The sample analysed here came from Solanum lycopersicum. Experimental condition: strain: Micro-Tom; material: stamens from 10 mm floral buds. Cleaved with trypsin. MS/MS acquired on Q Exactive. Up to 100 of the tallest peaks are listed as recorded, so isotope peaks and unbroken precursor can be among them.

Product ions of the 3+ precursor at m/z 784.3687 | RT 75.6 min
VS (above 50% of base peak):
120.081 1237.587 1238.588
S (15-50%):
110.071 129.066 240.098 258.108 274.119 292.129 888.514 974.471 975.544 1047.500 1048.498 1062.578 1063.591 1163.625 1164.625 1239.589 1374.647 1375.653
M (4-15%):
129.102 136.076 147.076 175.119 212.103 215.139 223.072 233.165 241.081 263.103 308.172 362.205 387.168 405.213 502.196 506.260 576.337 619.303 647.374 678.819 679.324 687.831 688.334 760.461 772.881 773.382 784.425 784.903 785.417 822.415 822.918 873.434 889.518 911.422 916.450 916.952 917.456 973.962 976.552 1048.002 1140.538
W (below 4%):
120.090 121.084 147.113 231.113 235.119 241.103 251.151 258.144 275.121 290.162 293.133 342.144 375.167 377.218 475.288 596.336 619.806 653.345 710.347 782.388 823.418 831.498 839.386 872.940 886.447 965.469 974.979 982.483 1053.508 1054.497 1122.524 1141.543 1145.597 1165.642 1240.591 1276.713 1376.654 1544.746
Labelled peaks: 175.119 is y_1 | 653.345 is y_5 | 782.388 is y_6 | 911.422 is y_7 | 1053.508 is y_9 | 1140.538 is y_10 | 1237.587 is y_11 | 619.303 is y_11++ | 1374.647 is y_12 | 687.831 is y_12++ | 1544.746 is y_14 | 772.881 is y_14++ | 822.415 is y_15++ | 872.940 is y_16++ | 916.450 is y_17++ | 973.962 is y_18++ | 1047.500 is y_19++ | 258.108 is b_2 | 1122.524 is y_10-H2O | 678.819 is y_12-H2O++ | 965.469 is y_18-NH3++ | 240.098 is b_2-H2O | 241.081 is b_2-NH3 | 387.168 is b_3-H2O | 502.196 is b_4-H2O | 235.119 is internal-HP | 251.151 is internal-IH | 258.144 is internal-TVG | 263.103 is internal-FD | 308.172 is internal-GIH | 110.071 is imm(H) | 120.081 is imm(F) | 121.084 is imm(F) M+1 | 241.103 is b_2-H2O M+1 | 619.806 is y_11++ M+1 | 679.324 is y_12-H2O++ M+1 | 688.334 is y_12++ M+1 | 773.382 is y_14++ M+1 | 822.918 is y_15++ M+1 | 823.418 is y_15++ M+2 | 916.952 is y_17++ M+1 | 917.456 is y_17++ M+2 | 974.471 is y_18++ M+1 | 974.979 is y_18++ M+2 | 1048.002 is y_19++ M+1 | 1048.498 is y_19++ M+2 | 1141.543 is y_10 M+1 | 1238.588 is y_11 M+1 | 1239.589 is y_11 M+2 | 1240.591 is y_11 M+3 | 1375.653 is y_12 M+1 | 1376.654 is y_12 M+2
Call: EQFDSTVGIHPSAAEEFVTMR
How sure: secure, 99%
Mods: none | Formula: C102H155N27O35S | Calculated mass: 2350.0900 Da | Error: -2.4 ppm | Share of listed intensity explained: 61% | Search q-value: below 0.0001 | From protein: Glutathione reductase (A0A3Q7I8A0) | Taxon: Solanum lycopersicum | Residues whose order the peaks leave open: E1-Q2, G8-I9, F17-M20
Likely also present: GSFITSSGALATLSGAK/2 at m/z 784.42, with 147.113 is y_1 | 292.129 is b_3 | 362.205 is y_4 | 405.213 is b_4 | 475.288 is y_5 | 506.260 is b_5 | 576.337 is y_6 | 647.374 is y_7 | 760.461 is y_8 | 831.498 is y_9 | 888.514 is y_10 | 975.544 is y_11 | 1062.578 is y_12 | 1163.625 is y_13 | 1276.713 is y_14